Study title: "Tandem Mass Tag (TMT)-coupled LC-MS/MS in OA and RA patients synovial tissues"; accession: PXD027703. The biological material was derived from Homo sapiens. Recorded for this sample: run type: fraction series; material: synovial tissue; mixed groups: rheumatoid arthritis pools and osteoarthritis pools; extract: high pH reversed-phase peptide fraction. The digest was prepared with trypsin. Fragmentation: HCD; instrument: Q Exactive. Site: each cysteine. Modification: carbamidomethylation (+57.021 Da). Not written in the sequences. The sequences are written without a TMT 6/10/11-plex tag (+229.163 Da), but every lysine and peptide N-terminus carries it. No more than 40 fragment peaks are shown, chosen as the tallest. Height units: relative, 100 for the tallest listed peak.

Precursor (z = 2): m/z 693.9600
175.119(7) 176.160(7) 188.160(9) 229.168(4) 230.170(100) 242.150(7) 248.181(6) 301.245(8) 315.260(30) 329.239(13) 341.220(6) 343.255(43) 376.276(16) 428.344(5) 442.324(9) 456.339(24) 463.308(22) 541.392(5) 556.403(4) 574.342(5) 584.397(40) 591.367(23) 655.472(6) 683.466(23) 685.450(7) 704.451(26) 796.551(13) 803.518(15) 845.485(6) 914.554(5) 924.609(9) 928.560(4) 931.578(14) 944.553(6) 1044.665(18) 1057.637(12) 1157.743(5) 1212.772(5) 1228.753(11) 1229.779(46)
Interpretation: IIQVLQSK 99%
Mods: only the fixed ones
Calculated mass: 1385.9012 Da
Bond coverage: 7 of 7
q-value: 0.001
Protein match: Myoglobin (MB, P02144)
Residues: 112-119
Taxon: Homo sapiens
Termini: one end was not made by the enzyme
Order taken from the database: none
Marked peaks: 230.170 -> cleaved tag, 242.150 -> internal-IQ, 315.260 -> a1, 341.220 -> internal-IQV, 343.255 -> b1, 376.276 -> y1, 428.344 -> a2, 456.339 -> b2, 463.308 -> y2, 556.403 -> a3, 574.342 -> y3-NH3, 584.397 -> b3, 591.367 -> y3, 655.472 -> a4, 683.466 -> b4, 685.450 -> parent-NH3²⁺, 704.451 -> y4, 796.551 -> b5, 803.518 -> y5, 914.554 -> y6-NH3, 924.609 -> b6, 931.578 -> y6, 1044.665 -> y7